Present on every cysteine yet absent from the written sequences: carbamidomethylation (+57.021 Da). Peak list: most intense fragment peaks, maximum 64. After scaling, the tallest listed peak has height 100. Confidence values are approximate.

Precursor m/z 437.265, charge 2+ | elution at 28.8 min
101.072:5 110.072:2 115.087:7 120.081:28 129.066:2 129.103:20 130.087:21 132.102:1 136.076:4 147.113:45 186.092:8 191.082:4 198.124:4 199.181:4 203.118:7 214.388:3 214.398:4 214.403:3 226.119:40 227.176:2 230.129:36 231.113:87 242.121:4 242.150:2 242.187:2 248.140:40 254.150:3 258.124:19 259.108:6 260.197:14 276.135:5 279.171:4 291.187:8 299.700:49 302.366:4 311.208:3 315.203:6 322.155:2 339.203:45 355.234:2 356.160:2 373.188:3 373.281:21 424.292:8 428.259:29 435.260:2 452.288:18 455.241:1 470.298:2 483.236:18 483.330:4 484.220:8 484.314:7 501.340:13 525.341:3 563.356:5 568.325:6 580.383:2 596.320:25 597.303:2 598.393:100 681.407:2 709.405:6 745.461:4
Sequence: QFPQLIK
Est. probability: 0.99
Modifications: none
Calculated monoisotopic mass: 872.5120 Da
Intensity explained: 73%
Neutral mass: 872.515 Da
Order not shown by the fragments: none
Ion assignments:
y1 147.113
y2 260.197
y3 373.281
y4 501.340
y5 598.393
y5++ 299.700
y6 745.461
b2 276.135
b3 373.188
y1-H2O 129.103
y1-NH3 130.087
y2-H2O 242.187
y4-H2O 483.330
y4-NH3 484.314
y5-NH3++ 291.187
b2-H2O 258.124
b2-NH3 259.108
b3-NH3 356.160
b4-H2O 483.236
b4-NH3 484.220
b5-H2O 596.320
b5-NH3 597.303
b6-H2O 709.405
a1 101.072
a2 248.140
prec-H2O++ 428.259
int. PQ-CO 198.124
int. LI-CO 199.181
int. PQ 226.119
int. LI 227.176
int. QL 242.150
int. PQL 339.203
int. QLI 355.234
int. PQLI 452.288
immonium F 120.081

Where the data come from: The specimen is from Legionella pneumophila. The protease here was trypsin. The mass spectrometer used was Q Exactive, with HCD as the fragmentation method.